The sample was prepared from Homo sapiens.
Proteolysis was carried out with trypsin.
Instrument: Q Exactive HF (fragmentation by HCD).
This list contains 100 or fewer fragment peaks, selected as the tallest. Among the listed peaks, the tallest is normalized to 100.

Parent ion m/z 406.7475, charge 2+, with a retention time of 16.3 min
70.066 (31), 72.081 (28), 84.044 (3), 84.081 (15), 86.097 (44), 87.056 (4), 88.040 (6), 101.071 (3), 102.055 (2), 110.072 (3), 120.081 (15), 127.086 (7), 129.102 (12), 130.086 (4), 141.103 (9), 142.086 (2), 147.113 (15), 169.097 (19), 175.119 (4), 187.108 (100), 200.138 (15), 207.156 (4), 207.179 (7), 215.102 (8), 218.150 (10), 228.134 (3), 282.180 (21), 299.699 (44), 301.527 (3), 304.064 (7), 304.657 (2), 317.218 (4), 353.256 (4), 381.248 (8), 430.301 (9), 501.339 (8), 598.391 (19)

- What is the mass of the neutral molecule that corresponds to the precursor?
  Using (m/z − 1.00728) × 2, the mass is 811.480 Da.

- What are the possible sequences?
  DVPALVAK
P(correct): 99%

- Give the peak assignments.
  147.113 is y1 | 218.150 is y2 | 317.218 is y3 | 430.301 is y4 | 501.339 is y5 | 598.391 is y6 | 299.699 is y6^2+ | 215.102 is b2 | 129.102 is y1-18 | 130.086 is y1-17 | 200.138 is y2-18 | 88.040 is a1 | 187.108 is a2 | 141.103 is int(PA-28) | 169.097 is int(PA) | 282.180 is int(PAL) | 381.248 is int(VPAL) | 70.066 is P immonium | 72.081 is V immonium | 84.081 is K-17 immonium | 86.097 is L/I immonium

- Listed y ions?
  y1, y2, y3, y4, y5 and y6.

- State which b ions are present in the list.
  b2.